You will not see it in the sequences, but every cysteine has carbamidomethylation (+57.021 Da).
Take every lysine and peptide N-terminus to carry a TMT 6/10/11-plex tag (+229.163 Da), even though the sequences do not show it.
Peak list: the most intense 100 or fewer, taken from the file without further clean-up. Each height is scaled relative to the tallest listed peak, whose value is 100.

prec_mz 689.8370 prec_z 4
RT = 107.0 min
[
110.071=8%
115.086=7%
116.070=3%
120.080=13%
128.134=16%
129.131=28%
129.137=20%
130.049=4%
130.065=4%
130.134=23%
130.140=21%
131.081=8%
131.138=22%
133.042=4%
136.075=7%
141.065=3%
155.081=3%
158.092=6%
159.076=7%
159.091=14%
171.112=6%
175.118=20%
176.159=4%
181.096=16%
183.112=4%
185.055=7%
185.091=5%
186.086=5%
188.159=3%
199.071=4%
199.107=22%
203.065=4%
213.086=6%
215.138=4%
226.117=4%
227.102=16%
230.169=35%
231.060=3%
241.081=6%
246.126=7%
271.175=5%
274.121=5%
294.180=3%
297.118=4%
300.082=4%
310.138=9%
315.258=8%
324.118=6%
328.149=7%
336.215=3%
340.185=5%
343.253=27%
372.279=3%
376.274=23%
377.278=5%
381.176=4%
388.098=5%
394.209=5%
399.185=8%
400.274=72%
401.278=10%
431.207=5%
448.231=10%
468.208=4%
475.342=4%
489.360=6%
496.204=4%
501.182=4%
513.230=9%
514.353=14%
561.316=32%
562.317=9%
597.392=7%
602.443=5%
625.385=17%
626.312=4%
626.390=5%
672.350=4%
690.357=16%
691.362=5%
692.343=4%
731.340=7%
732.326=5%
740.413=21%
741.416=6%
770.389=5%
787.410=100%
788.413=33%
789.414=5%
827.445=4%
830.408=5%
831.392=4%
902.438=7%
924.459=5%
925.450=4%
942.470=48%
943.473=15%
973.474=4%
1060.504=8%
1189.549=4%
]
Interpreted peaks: reporter 128.134; reporter 129.131; reporter 129.137; reporter 130.134; reporter 130.140; internal SA-CO 131.081; reporter 131.138; C(cam) immonium 133.042; internal SA-H2O 141.065; internal GP 155.081; y1-NH3 158.092; internal SA 159.076; internal PT-CO 171.112; y1 175.118; internal PT-H2O 181.096; internal DS-H2O 185.055; internal DP-CO 185.091; internal AN 186.086; internal PT 199.107; internal DS 203.065; internal DP 213.086; internal PQ 226.117; internal PE 227.102; intact tag 230.169; internal LC-CO 246.126; y2-NH3 271.175; internal LC 274.121; internal PTE-H2O 310.138; a1 315.258; internal PTE 328.149; internal PEL 340.185; b1 343.253; a2 372.279; y6 2+ 394.209; internal PTEA 399.185; b2 400.274; b2 isotope 401.278; y3-NH3 431.207; y3 448.231; internal PTEAN 513.230; y4 561.316; y4 isotope 562.317; a4 597.392; b4 625.385; internal PTEANL 626.312; b4 isotope 626.390; y5-H2O 672.350; b5 740.413; b5 isotope 741.416; y6-NH3 770.389; y6 787.410; y6 isotope 788.413; y6 2nd isotope 789.414; b6 827.445; y7 902.438; b7-H2O 924.459; b7-NH3 925.450; b7 942.470; b7 isotope 943.473; y8 973.474; y9 1060.504; y10 1189.549
Peptide call: LGPQDSDPTEANLESADPELCIR
Assignment confidence: near certain
Share of listed intensity explained: 78% | Order taken from the database: P3-Q4, P8-L13, P18-E19, C21-I22

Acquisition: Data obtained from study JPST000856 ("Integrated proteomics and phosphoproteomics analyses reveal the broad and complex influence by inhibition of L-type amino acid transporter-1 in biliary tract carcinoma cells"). The biological material was derived from Homo sapiens. Experimental condition: strain: KKU-100; material: biliary tract cancer cells; extract: whole proteome. Cleavage enzyme: trypsin. The mass spectrometer used for acquisition was Q Exactive.